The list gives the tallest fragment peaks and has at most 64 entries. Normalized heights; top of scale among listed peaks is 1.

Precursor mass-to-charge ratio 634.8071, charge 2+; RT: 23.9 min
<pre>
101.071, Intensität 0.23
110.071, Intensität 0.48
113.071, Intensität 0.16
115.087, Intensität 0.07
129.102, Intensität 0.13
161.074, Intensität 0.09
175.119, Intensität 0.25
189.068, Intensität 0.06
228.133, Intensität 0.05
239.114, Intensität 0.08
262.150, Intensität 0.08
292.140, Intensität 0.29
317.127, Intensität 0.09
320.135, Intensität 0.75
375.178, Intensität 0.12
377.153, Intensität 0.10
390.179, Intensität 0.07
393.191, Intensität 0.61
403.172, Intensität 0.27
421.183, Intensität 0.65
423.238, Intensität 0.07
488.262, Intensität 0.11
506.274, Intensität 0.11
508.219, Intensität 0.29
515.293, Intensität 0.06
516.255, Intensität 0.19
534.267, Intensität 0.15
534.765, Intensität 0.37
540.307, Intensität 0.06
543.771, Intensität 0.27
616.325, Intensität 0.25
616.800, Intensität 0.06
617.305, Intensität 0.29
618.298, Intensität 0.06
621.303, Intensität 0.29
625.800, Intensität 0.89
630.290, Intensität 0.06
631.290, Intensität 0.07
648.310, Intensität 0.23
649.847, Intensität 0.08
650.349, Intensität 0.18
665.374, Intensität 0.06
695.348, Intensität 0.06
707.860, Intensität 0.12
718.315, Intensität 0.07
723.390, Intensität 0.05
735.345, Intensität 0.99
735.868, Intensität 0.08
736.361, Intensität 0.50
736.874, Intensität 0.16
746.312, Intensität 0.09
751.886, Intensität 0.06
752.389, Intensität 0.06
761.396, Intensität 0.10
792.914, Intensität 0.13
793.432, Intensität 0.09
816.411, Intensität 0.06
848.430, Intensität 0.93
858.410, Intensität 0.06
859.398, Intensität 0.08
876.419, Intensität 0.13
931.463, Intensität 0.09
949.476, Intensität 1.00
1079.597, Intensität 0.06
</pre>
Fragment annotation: 175.119 = y1, 262.150 = y2, 393.191 = y3, 508.219 = y4, 621.303 = y5, 735.345 = y6, 848.430 = y7, 949.476 = y8, 543.771 = y9²⁺, 320.135 = b3, 421.183 = b4, 534.267 = b5, 648.310 = b6, 761.396 = b7, 876.419 = b8, 375.178 = y3-H2O, 718.315 = y6-NH3, 931.463 = y8-H2O, 534.765 = y9-H2O²⁺, 403.172 = b4-H2O, 516.255 = b5-H2O, 858.410 = b8-H2O, 859.398 = b8-NH3, 292.140 = a3, 506.274 = a5, 625.800 = precursor-H2O²⁺, 228.133 = internal-LN, 239.114 = internal-HT, 423.238 = internal-AHTL, 101.071 = Q immonium, 110.071 = H immonium
Candidate: [Gln->pyro-Glu]-QAHTLNIDMSR [0.99]
Elemental formula: C52H85N17O18S
Calculated monoisotopic mass: 1267.5979 Da
Intensity explained: 74%
Bonds covered: 9 of 10
Protein: Type II secretion system protein E (Amuc_1586, B2ULL9)
Position in protein: 448-458
Species: Akkermansia muciniphila
Order taken from the database: Q1-A2

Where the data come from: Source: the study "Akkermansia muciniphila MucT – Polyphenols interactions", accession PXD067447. Organism: Akkermansia muciniphila ATCC BAA-835. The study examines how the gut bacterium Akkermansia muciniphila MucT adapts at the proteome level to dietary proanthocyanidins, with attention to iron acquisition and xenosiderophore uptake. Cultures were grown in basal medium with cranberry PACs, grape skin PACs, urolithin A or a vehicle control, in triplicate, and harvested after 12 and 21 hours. The proteins were cleaved with trypsin. Fragmentation: HCD; instrument: Orbitrap Exploris 480.